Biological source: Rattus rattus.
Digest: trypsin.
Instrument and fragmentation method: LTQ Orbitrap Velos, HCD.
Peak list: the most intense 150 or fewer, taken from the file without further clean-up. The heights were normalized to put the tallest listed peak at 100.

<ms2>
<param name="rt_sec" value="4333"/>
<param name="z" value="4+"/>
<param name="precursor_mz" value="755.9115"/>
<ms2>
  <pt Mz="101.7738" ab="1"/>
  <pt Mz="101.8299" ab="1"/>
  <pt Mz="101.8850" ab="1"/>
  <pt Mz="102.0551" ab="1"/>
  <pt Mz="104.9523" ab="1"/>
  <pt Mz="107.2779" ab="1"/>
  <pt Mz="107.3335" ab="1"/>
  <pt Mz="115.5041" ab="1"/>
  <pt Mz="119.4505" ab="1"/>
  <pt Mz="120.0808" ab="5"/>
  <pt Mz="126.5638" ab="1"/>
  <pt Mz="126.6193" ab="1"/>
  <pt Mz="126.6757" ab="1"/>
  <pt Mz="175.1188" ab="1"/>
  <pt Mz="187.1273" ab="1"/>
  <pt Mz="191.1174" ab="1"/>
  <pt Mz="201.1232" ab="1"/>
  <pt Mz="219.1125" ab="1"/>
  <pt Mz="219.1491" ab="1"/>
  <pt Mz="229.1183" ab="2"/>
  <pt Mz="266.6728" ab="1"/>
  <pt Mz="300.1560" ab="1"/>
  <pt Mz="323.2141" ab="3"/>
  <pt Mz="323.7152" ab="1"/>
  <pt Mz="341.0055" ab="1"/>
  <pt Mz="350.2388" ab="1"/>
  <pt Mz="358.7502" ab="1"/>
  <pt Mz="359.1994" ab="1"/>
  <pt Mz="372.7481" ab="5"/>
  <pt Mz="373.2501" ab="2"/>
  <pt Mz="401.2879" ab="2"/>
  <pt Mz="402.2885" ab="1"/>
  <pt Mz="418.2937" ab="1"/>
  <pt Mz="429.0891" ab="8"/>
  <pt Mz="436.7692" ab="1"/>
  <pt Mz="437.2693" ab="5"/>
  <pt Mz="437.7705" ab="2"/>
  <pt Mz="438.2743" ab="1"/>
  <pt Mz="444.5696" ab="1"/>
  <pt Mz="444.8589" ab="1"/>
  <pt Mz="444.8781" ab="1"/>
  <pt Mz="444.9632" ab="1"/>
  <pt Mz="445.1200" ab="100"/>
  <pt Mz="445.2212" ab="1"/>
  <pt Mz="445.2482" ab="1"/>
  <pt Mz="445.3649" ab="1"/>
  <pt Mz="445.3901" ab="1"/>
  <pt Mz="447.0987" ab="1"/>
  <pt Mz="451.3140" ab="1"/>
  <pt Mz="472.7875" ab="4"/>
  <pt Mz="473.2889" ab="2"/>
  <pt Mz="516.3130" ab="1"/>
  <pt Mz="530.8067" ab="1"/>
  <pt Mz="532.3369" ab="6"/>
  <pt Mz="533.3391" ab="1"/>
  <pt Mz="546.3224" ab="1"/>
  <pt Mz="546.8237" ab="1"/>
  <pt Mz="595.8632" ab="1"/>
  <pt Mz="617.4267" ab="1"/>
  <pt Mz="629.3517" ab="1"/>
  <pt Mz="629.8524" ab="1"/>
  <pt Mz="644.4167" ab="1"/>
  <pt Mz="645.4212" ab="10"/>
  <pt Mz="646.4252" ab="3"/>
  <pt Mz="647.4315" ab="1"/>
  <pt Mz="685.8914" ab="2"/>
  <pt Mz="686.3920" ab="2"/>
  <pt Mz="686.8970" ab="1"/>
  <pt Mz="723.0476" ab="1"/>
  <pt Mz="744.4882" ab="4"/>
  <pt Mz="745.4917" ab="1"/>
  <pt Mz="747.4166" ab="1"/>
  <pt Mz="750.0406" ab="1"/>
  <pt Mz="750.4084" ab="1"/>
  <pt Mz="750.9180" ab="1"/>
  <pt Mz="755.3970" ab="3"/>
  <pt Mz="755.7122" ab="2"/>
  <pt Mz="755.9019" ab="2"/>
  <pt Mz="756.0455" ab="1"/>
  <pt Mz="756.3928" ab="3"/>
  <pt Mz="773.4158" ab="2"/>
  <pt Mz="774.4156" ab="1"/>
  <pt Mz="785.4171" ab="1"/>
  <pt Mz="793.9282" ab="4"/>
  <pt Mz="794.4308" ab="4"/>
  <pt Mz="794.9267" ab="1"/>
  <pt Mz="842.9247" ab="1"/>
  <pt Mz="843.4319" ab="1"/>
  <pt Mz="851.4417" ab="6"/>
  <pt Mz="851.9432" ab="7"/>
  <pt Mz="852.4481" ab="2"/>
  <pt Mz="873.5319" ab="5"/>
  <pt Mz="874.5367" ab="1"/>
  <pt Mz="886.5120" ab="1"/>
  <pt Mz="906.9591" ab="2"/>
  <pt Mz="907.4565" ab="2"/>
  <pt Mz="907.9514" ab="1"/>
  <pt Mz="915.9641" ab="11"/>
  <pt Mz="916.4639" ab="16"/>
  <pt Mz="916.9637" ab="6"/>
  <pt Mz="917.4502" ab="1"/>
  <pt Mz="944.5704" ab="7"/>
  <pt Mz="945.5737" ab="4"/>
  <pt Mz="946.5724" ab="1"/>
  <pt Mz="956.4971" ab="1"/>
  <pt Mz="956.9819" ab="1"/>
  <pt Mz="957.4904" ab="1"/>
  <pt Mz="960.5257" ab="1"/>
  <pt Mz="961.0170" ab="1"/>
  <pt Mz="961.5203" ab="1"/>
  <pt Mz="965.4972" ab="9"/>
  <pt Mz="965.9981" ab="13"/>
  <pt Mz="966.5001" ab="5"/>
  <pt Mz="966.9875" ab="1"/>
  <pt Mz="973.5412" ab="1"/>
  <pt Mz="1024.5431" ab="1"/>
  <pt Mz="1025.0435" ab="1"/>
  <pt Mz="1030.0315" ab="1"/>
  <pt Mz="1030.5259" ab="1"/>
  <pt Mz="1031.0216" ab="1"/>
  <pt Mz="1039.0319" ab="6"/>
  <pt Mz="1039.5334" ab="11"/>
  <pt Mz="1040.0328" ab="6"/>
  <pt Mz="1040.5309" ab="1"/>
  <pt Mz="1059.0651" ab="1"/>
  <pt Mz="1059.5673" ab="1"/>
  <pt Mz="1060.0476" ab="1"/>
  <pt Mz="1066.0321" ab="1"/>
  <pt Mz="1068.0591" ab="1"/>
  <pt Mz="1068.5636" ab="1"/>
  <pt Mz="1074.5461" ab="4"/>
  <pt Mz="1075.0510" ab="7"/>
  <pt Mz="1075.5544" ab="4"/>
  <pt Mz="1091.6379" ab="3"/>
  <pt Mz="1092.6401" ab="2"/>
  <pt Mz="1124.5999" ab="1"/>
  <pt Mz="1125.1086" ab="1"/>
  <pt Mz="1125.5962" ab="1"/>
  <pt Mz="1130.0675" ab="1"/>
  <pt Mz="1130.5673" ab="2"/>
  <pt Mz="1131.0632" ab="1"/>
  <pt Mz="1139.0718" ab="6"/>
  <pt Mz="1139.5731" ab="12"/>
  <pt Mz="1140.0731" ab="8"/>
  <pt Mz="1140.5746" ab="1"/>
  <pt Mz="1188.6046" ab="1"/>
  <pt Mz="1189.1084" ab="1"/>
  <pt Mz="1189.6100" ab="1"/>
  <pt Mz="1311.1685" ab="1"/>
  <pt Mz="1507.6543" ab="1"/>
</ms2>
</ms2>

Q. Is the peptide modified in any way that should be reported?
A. Yes, this peptide has an iTRAQ 8-plex tag on the N-terminus.

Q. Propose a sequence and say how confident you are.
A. (itraq8)-LNLVEAFVEDSELRQSLQEDLLR, probability 99%

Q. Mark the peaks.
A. y15++ M+1 at 916.46, y16++ M+1 at 966.00, y19++ M+1 at 1139.57, y15++ at 915.96, y17++ M+1 at 1039.53, b3 at 645.42, y16++ at 965.50, y19++ M+2 at 1140.07, b6 at 944.57, y18++ M+1 at 1075.05, y14++ M+1 at 851.94, y15++ M+2 at 916.96, b2 at 532.34, y17++ M+2 at 1040.03, y17++ at 1039.03, y19++ at 1139.07, y14++ at 851.44, y16++ M+2 at 966.50, b5 at 873.53, y13++ M+1 at 794.43, b4 at 744.49, y13++ at 793.93, b6 M+1 at 945.57, y18++ at 1074.55, y18++ M+2 at 1075.55, b7 at 1091.64, b3 M+1 at 646.43, y15-NH3++ at 907.46, y6 at 773.42, precursor++++ at 755.90, y19-NH3++ at 1130.57, y11++ at 685.89, b7 M+1 at 1092.64, y14++ M+2 at 852.45, y3 at 401.29, y11++ M+1 at 686.39, y15-H2O++ at 906.96, b5 M+1 at 874.54, b2 M+1 at 533.34, y13++ M+2 at 794.93, b4 M+1 at 745.49, b1 at 418.29, y19-H2O++ at 1130.07, y19-NH3++ M+1 at 1131.06, y15-NH3++ M+1 at 907.95, b16++ M+1 at 1068.56, y1 at 175.12, y6 M+1 at 774.42, b16-H2O++ M+1 at 1059.57, y4 at 516.31, y17++ M+3 at 1040.53, y16-NH3++ M+1 at 957.49, b16-H2O++ at 1059.07, y10++ at 629.35, y19++ M+3 at 1140.57, y12++ at 750.41, imm(E) at 102.06, b14++ M+1 at 961.02, a3 at 617.43, y16++ M+3 at 966.99, y17-NH3++ at 1030.53, y12++ M+1 at 750.92, b17++ at 1124.60, y15++ M+3 at 917.45, b16++ at 1068.06, y16-NH3++ at 956.98, b6 M+2 at 946.57, b14++ at 960.53, b17++ M+1 at 1125.11, y8-NH3 at 956.50, y17-NH3++ M+1 at 1031.02, b15++ at 1024.54, y14-NH3++ at 842.92, y18-NH3++ at 1066.03, b15++ M+1 at 1025.04, y13-NH3++ at 785.42, y14-NH3++ M+1 at 843.43, y3 M+1 at 402.29, y11++ M+2 at 686.90, int(VEA) at 300.16, b17++ M+2 at 1125.60, y17-H2O++ at 1030.03, y10++ M+1 at 629.85, b3 M+2 at 647.43, b14++ M+2 at 961.52

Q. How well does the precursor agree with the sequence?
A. Using the theoretical m/z of 755.9106, one obtains an error of +1.2 ppm.

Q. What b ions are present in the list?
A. b1, b2, b3, b4, b5, b6, b7, b14, b15, b16 and b17.

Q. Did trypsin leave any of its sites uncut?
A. Cleavage was missed after R14, for a total of 1.

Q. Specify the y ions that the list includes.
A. y1, y3, y4, y6, y10, y11, y12, y13, y14, y15, y16, y17, y18 and y19.